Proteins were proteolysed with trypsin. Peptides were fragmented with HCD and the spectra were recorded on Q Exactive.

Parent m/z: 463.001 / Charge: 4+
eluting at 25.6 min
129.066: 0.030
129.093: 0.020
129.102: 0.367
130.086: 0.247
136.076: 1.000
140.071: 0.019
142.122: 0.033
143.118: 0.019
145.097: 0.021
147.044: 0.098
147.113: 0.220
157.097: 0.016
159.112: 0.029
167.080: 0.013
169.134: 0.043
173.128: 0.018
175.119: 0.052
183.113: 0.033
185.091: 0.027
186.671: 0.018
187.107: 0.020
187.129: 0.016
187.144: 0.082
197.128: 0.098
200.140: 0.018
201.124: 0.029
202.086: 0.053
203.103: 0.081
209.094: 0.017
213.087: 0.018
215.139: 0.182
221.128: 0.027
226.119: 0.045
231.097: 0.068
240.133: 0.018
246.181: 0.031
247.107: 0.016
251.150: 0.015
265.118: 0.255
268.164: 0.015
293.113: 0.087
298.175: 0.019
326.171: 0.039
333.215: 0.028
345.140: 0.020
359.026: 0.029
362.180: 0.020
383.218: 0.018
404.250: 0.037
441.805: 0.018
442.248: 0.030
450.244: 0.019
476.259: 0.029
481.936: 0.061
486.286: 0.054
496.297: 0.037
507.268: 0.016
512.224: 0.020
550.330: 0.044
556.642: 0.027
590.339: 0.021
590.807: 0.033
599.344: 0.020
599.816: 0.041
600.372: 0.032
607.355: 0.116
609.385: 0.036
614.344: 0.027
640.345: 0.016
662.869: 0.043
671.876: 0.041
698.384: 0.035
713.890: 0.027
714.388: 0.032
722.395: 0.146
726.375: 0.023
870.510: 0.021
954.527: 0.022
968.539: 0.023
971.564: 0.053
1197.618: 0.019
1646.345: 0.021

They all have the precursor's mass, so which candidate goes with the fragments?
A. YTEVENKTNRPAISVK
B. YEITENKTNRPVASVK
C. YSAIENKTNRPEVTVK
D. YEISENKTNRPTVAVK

Option B. In terms of matched b and y ions, the counts are 4 for A, 14 for B, 2 for C and 6 for D.

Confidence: 99%
Matched peaks: [(136.08, "immonium Y"), (129.10, "y1-18"), (265.12, "a2"), (130.09, "y1-17"), (147.11, "y1"), (215.14, "internal IT"), (722.40, "y13^2"), (607.36, "y11^2"), (197.13, "internal PV"), (293.11, "b2"), (187.14, "internal IT-28"), (203.10, "internal TE-28"), (231.10, "internal TE"), (481.94, "y13^3"), (486.29, "y9^2"), (971.56, "y9"), (550.33, "y10^2"), (169.13, "internal PV-28"), (662.87, "y12-18^2"), (671.88, "y12^2"), (404.25, "y4"), (600.37, "y6"), (714.39, "y13-17^2 13C"), (246.18, "y2"), (159.11, "internal SV-28"), (333.22, "y3"), (713.89, "y13-17^2"), (870.51, "y8"), (345.14, "internal TEN"), (187.11, "internal SV"), (213.09, "internal TE-18"), (268.16, "internal PVA")]